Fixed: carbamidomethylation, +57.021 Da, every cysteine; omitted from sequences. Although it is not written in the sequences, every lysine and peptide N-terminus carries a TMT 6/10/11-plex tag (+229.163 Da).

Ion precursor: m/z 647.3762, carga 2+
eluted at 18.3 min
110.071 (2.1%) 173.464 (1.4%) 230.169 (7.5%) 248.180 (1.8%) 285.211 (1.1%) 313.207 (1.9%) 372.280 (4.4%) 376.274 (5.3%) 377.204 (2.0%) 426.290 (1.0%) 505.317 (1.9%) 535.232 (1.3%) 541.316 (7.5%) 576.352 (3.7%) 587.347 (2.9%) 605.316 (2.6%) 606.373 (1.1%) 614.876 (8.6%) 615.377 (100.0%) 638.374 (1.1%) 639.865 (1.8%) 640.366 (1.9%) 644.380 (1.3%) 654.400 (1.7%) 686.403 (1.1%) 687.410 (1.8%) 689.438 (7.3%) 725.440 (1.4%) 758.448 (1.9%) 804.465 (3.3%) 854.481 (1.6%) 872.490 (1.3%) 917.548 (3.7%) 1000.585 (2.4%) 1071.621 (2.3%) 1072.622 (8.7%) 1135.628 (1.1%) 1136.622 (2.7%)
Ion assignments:
230.169 → intact tag
376.274 → y1
377.204 → b1
426.290 → b2-CH4SO
505.317 → y2
541.316 → b3-CH4SO
576.352 → y3
605.316 → b3
615.377 → parent-CH4SO²⁺
638.374 → parent-H2O²⁺
654.400 → b4-CH4SO
689.438 → y4
725.440 → b5-CH4SO
804.465 → y5
854.481 → b6-CH4SO
917.548 → y6
Proposed peptide: M[+15.9949]IDIAEK, probability 0.90
Molecular formula: C51[13C]8H102N10[15N]2O17S; Calculated mass: 1292.7416 Da; Precursor mass error: -2.9 ppm; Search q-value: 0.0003; Organism: Chaetomium thermophilum

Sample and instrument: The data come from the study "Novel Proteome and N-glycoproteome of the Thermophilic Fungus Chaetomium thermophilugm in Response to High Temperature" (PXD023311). The sample analysed here came from Thermochaetoides thermophila. Experimental condition: strain: CGMCC 3.17990; material: mycelium; medium: CCM medium; time: 3 days growth; temperature: 30, 50 and 55 °C mixed in one TMT set; fraction: 13. Digest: trypsin. For these measurements the instrument was Q Exactive Plus and fragmentation was done by HCD.